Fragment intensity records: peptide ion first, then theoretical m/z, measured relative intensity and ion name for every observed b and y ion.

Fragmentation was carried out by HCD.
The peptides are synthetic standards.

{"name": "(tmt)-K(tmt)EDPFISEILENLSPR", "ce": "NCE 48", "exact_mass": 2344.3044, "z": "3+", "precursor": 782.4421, "data": [[175.119,7,"y1"],[272.172,11,"y2"],[294.218,3,"b1++"],[358.739,11,"b2++"],[359.204,4,"y3"],[416.252,100,"b3++"],[464.779,8,"b4++"],[472.288,4,"y4"],[538.313,14,"b5++"],[586.331,9,"y5"],[587.428,3,"b1"],[594.855,4,"b6++"],[638.371,4,"b7++"],[702.892,5,"b8++"],[715.373,4,"y6"],[828.457,5,"y7"],[831.498,7,"b3"],[941.541,3,"y8"],[1070.584,1,"y9"],[1075.619,1,"b5"],[1157.616,4,"y10"],[1270.700,1,"y11"],[1514.821,2,"y13"]]}

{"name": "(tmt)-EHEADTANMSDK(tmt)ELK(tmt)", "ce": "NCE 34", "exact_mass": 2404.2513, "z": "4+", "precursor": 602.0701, "data": [[313.161,50,"b3++"],[348.679,25,"b4++"],[376.276,50,"y1"],[406.193,75,"b5++"],[456.717,50,"b6++"],[488.334,50,"y4++"],[496.272,25,"b2"],[589.363,100,"y6++"],[654.883,50,"y7++"],[711.905,100,"y8++"],[747.424,25,"y9++"]]}

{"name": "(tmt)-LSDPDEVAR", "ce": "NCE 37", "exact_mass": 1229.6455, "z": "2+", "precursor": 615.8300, "data": [[175.119,25,"y1"],[246.156,3,"y2"],[343.254,11,"b1"],[345.224,10,"y3"],[430.286,6,"b2"],[474.267,37,"y4"],[545.313,76,"b3"],[589.294,1,"y5"],[642.366,1,"b4"],[686.347,100,"y6"],[757.393,22,"b5"],[801.374,1,"y7"],[886.436,21,"b6"],[888.406,6,"y8"],[985.504,5,"b7"],[1056.541,4,"b8"]]}

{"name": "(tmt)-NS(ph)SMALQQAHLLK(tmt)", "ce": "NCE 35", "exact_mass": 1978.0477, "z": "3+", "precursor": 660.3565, "data": [[344.213,8,"b1"],[370.255,36,"y4++"],[376.276,63,"y1"],[405.774,6,"y5++"],[469.803,3,"y6++"],[489.360,100,"y2"],[511.211,5,"b2"],[533.832,2,"y7++"],[590.374,2,"y8++"],[598.244,3,"b3"],[602.444,71,"y3"],[625.893,2,"y9++"],[689.313,9,"b10++"],[729.284,13,"b4"],[734.929,4,"y11++"],[739.503,35,"y4"],[745.855,3,"b11++"],[800.321,31,"b5"],[810.540,13,"y5"],[913.405,10,"b6"],[938.598,4,"y6"],[1041.464,8,"b7"],[1066.657,2,"y7"],[1169.522,4,"b8"],[1240.559,8,"b9"]]}

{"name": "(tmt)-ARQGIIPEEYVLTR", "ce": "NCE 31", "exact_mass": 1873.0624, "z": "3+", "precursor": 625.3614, "data": [[175.119,23,"y1"],[229.158,5,"b2++"],[276.167,3,"y2"],[293.187,3,"b3++"],[321.698,5,"b4++"],[378.240,24,"b5++"],[389.251,6,"y3"],[434.782,69,"b6++"],[457.308,2,"b2"],[483.308,5,"b7++"],[488.319,6,"y4"],[503.764,48,"y8++"],[547.830,20,"b8++"],[560.306,5,"y9++"],[612.351,36,"b9++"],[651.382,20,"y5"],[693.883,35,"b10++"],[743.417,35,"b11++"],[755.473,14,"b5"],[780.425,25,"y6"],[787.438,1,"y13++"],[799.959,20,"b12++"],[850.483,11,"b13++"],[868.557,27,"b6"],[909.468,16,"y7"],[1006.520,100,"y8"],[1094.652,1,"b8"],[1119.604,7,"y9"],[1223.695,2,"b9"],[1289.710,3,"y11"],[1386.758,2,"b10"],[1417.769,1,"y12"]]}

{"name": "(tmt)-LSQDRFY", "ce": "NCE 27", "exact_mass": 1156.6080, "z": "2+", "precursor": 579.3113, "data": [[182.081,19,"y1"],[329.150,18,"y2"],[343.254,23,"b1"],[415.240,73,"b5++"],[430.286,11,"b2"],[485.251,72,"y3"],[488.774,40,"b6++"],[558.345,17,"b3"],[673.372,100,"b4"],[728.336,5,"y5"],[815.368,39,"y6"]]}

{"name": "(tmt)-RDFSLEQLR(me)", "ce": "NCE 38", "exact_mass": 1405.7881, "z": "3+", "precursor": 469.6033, "data": [[189.135,92,"y1"],[193.639,15,"b1++"],[251.153,100,"b2++"],[302.219,22,"y2"],[324.687,9,"b3++"],[368.203,24,"b4++"],[386.271,2,"b1"],[424.745,23,"b5++"],[430.277,58,"y3"],[489.266,72,"b6++"],[501.298,7,"b2"],[553.296,66,"b7++"],[559.320,97,"y4"],[609.838,9,"b8++"],[648.367,2,"b3"],[672.404,33,"y5"],[735.399,6,"b4"],[759.436,22,"y6"],[848.483,3,"b5"],[906.504,17,"y7"],[977.525,11,"b6"],[1021.531,7,"y8"],[1105.584,4,"b7"]]}